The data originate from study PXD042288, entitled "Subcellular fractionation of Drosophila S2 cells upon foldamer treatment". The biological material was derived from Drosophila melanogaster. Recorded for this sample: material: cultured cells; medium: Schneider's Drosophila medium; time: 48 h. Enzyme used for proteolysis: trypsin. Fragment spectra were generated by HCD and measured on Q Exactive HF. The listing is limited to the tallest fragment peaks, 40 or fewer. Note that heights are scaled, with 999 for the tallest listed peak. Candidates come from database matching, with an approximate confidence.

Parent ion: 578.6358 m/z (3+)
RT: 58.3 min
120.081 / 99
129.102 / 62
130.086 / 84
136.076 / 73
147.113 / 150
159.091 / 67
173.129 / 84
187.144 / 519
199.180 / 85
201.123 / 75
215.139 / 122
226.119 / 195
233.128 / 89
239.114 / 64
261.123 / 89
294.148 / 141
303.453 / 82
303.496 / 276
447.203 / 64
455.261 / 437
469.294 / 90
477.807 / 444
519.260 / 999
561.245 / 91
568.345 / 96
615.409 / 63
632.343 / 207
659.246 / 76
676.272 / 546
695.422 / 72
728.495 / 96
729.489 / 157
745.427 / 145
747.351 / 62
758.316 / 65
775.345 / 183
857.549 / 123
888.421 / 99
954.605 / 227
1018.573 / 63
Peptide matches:
* TLPYWNDVIIPQM(+15.99)K (90%)
PTMs: oxidation on M13; Monoisotopic mass: 1732.8858 Da; Share of listed intensity explained: 59%; Cleavages seen: 6 of 13; Precursor neutral mass: 1732.886 Da; Stretches of unproven order: T1-L2, P3-V8, P11-Q12
Peak assignments:
* 519.260 = y4
* 676.272 = int(PYWND)
* 187.144 = a2
* 455.261 = y4-CH4SO
* 632.343 = y5
* 775.345 = int(PYWNDV)
* 147.113 = y1
* 745.427 = y6
* 294.148 = y2
* 215.139 = b2
* 568.345 = y5-CH4SO
* 561.245 = int(PYWN)
* 130.086 = y1-NH3
* 136.076 = imm(Y)
* 159.091 = imm(W)
* 447.203 = int(PYW)
* 129.102 = y1-H2O